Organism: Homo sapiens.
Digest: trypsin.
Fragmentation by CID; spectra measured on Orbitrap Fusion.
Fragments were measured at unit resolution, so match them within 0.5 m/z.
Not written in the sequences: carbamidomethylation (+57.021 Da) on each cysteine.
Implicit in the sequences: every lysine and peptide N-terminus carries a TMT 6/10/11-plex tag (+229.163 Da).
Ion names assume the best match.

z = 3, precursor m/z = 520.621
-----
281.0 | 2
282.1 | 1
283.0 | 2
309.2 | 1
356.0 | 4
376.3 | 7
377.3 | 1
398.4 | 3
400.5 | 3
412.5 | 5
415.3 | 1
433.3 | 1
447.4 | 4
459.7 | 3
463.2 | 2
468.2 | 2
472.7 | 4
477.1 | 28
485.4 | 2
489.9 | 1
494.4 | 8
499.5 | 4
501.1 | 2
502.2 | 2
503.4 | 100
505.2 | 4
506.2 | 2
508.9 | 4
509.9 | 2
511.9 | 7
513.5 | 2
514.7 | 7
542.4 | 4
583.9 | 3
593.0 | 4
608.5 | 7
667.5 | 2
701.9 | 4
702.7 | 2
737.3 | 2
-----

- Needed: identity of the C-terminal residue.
  Lysine, written K.

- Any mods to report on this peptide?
  The answer is no.

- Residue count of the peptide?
  Length: 9 residues.

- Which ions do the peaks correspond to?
  376.3,y1 +K
737.3,y4 +EMT
542.4,b7^2
477.1,y2 or b6^2
377.3,y1+i

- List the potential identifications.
  #1 VHEDIEMTK | 99%

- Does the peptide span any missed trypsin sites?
  There are none.

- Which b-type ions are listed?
  b7.

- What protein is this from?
  Excitatory amino acid transporter 2 (SLC1A2, P43004), residues 510 to 518.

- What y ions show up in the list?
  y1 and y4.